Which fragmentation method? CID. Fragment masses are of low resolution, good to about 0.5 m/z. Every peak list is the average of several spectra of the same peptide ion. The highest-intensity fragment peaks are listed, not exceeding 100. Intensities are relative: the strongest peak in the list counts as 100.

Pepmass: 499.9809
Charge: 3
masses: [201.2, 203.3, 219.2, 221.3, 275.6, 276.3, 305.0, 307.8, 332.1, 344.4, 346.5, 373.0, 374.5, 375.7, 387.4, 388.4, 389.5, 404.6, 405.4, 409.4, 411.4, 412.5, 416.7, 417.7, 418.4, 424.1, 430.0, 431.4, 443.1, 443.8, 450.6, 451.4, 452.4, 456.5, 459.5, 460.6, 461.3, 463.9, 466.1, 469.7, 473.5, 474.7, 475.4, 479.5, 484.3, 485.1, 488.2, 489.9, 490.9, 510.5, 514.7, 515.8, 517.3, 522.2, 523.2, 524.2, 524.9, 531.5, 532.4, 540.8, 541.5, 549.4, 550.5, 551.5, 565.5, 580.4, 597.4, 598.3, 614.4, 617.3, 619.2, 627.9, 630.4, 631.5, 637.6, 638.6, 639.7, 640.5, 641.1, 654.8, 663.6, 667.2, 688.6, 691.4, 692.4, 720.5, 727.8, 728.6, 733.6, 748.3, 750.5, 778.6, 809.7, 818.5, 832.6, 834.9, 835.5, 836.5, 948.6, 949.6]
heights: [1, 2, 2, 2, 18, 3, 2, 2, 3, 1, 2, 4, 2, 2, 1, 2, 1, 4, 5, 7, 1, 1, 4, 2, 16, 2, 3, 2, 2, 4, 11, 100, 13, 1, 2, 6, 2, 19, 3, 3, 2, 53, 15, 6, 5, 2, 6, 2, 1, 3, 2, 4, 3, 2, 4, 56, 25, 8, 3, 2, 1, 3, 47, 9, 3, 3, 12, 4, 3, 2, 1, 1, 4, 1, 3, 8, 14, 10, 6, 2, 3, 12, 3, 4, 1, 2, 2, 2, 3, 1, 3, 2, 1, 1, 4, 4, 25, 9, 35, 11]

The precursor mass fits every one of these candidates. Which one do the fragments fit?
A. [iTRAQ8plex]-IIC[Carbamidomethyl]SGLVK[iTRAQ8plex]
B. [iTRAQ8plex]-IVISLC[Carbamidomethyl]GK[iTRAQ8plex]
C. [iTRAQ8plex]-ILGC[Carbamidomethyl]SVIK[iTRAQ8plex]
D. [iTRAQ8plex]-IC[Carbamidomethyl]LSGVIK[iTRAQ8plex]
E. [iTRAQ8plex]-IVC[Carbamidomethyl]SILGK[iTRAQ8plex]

Option A: [iTRAQ8plex]-IIC[Carbamidomethyl]SGLVK[iTRAQ8plex].

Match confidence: 99%
Peak labels: 418.4 b_1, 451.4 y_1, 452.4 y_1 iso1, 474.7 b_6++, 524.2 b_7++, 531.5 b_2, 532.4 b_2 iso1, 550.5 y_2, 551.5 y_2 iso1, 663.6 y_3, 835.5 b_5, 836.5 b_5 iso1, 948.6 b_6, 949.6 b_6 iso1